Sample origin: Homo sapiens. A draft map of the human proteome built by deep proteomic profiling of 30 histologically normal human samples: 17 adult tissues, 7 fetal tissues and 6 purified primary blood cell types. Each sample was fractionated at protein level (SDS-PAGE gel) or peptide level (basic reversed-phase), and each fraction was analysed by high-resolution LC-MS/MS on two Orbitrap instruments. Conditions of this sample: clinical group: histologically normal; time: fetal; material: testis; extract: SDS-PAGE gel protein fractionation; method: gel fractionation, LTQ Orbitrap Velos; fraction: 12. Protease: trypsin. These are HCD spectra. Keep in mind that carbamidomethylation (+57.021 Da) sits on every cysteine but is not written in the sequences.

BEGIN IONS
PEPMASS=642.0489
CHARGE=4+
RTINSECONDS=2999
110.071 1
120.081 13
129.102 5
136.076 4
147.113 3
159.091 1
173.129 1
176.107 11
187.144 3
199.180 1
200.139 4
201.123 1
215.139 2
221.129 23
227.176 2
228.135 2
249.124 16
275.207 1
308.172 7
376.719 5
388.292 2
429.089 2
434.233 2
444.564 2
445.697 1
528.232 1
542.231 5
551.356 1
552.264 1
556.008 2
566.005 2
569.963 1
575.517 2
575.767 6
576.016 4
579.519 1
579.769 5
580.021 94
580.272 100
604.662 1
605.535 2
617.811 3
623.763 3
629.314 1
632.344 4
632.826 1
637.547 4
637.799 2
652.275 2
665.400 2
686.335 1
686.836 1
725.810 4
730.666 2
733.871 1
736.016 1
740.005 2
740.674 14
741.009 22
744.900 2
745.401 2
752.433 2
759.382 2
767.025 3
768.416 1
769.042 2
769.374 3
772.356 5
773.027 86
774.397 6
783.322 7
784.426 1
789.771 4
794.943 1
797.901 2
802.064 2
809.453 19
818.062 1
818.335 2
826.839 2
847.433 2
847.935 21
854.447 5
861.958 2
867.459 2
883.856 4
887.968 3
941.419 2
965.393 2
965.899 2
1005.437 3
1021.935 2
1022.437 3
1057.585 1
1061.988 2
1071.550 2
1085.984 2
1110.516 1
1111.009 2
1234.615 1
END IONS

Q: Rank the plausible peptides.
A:
  FTPPLEDSCFHYGFN[Deamidated]SNYLKK | high

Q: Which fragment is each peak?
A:
  580.272 y(19)++++ isotope
  580.021 y(19)++++
  773.027 y(19)+++
  221.129 a(2)
  741.009 y(18)+++ isotope
  249.124 b(2)
  740.674 y(18)+++
  120.081 imm(F)
  129.102 y(1)-H2O
  376.719 y(6)++
  136.076 imm(Y)
  637.547 p-H2O++++
  147.113 y(1)
  1005.437 y(16)++
  617.811 y(10)++
  1111.009 y(18)++ isotope
  1071.550 y(9)
  752.433 y(6)
  637.799 p-NH3++++
  388.292 y(3)
  867.459 y(7)
  665.400 y(5)
  434.233 y(7)++
  1061.988 y(17)++
  1110.516 y(18)++
  552.264 int. PPLED
  110.071 imm(H)
  551.356 y(4)
  686.836 y(11)++ isotope
  275.207 y(2)
  686.335 y(11)++
  1234.615 y(10)